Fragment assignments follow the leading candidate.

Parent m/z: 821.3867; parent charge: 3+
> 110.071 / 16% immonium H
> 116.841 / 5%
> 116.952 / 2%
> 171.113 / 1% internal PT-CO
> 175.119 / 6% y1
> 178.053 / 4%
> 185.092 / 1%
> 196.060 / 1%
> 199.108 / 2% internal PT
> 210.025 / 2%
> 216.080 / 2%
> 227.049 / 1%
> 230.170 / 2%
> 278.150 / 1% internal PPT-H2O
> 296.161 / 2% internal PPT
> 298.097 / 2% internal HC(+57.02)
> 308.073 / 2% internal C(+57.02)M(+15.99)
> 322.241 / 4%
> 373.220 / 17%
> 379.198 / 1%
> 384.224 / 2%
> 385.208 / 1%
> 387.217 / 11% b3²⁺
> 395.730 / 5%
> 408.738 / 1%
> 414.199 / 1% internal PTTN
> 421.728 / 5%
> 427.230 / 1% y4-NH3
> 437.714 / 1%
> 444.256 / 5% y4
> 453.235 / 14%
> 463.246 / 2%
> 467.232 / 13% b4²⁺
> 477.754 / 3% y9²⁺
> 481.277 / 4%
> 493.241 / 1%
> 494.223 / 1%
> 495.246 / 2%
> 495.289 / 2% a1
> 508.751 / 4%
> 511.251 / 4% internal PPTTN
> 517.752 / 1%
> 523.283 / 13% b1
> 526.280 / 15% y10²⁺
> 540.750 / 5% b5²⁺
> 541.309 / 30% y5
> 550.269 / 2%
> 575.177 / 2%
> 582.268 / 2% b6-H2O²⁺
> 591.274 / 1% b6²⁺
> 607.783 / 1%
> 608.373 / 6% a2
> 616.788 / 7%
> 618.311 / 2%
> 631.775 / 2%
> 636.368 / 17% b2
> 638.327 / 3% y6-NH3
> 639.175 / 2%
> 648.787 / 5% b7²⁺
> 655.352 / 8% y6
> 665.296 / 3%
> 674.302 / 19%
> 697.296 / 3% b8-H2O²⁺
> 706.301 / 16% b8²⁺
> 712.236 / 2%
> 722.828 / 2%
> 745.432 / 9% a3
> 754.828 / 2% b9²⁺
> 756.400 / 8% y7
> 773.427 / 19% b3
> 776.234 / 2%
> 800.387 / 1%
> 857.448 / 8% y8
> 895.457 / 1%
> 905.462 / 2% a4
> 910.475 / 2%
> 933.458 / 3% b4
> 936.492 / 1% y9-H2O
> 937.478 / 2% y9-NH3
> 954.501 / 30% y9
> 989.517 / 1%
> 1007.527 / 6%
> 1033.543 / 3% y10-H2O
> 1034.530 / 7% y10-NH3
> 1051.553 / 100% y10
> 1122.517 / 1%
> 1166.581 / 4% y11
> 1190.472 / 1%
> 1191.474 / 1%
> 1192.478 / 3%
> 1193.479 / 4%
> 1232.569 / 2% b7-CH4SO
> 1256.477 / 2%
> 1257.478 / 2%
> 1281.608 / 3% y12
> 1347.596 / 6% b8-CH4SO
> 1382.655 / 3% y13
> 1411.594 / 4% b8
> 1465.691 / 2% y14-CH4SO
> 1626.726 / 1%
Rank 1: (+304.21)-W(+31.99)LHC(+57.02)M(+15.99)TDDPPTTNPPTAR, good, 90%
Modifications: a TMTpro tag on the N-terminus, dioxidation on W1, carbamidomethylation on C4 and oxidation on M5
Mass error: +2.3 ppm
Share of listed intensity explained: 72%

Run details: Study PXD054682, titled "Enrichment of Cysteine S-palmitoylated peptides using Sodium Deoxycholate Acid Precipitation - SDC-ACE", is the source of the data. Organisms in this study: Acyrthosiphon pisum and Mus musculus. Sample details: material: tissue membrane protein fraction (pooled TMT mix of six tissues); tmt channels: kidney, heart, brain, liver, brown adipose tissue, white adipose tissue (2 replicates each), tissue mixture; extract: SDC-ACE enriched de-palmitoylated peptides; method: TMTpro labelling, high pH RP fractionation, Orbitrap Exploris 480, HCD; fraction: high pH fraction 05. Protease for the digest: trypsin. Precursor fragmentation: HCD.